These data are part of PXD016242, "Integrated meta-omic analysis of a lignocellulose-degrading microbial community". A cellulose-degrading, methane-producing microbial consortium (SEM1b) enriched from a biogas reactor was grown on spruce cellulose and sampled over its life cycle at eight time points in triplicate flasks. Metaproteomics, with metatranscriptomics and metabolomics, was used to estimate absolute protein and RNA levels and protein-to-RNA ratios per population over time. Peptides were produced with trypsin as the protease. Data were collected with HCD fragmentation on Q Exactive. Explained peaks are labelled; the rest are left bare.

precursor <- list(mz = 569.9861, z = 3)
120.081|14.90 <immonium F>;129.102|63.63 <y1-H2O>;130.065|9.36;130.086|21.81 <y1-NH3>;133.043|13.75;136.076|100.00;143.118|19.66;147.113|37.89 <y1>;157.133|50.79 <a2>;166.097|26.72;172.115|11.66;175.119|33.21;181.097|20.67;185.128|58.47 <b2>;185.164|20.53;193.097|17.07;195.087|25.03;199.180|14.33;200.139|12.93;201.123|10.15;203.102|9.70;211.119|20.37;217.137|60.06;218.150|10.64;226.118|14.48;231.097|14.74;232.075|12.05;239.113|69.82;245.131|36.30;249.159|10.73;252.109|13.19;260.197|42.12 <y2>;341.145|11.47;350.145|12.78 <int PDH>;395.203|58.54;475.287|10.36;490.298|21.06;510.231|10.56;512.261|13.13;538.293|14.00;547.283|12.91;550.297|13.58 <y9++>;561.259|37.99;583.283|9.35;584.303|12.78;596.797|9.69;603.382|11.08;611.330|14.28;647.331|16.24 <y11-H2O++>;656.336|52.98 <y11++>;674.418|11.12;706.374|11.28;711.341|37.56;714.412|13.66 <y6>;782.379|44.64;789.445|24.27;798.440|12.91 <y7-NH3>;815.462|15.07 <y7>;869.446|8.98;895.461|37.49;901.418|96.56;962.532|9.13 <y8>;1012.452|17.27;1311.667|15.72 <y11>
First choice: IAIVPDHFTPNKDIK [more likely than not]; else IALVPDHFTPNKDIK [less likely]
The sequence fits with Ile and with Leu.
Observed mass: 1706.936 Da
Likely co-fragmented peptide: MIIAGASAYSR (2+), giving y1 175.119, b2 245.131, y5 583.283, y7 711.341, y8 782.379, y9 895.461